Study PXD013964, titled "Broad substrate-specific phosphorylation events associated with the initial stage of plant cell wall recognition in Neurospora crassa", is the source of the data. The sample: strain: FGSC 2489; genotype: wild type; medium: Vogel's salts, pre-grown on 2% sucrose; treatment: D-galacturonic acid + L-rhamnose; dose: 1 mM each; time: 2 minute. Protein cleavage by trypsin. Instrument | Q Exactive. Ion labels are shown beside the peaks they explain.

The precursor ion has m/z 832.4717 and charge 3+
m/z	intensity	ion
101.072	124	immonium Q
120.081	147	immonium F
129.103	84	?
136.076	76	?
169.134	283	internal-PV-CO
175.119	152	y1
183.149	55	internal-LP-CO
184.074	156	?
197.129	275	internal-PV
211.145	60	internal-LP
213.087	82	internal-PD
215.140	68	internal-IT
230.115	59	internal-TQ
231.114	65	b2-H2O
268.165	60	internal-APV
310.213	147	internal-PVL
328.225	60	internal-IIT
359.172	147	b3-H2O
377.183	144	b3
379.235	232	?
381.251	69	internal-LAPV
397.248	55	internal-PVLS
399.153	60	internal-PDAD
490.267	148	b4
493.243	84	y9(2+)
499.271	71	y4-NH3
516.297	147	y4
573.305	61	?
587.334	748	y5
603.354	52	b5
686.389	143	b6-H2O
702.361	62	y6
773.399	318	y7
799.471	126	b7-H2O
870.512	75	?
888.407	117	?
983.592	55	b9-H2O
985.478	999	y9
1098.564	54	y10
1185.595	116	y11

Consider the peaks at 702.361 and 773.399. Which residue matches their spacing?
Subtraction gives 71.038, which matches the residue mass of alanine (A) (71.037).

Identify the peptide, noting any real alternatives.
  FTQIITILAPVLSLPDADAPLMR (firm, 99%)

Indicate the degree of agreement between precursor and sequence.
The expected m/z is 832.4696, making the error +2.5 ppm.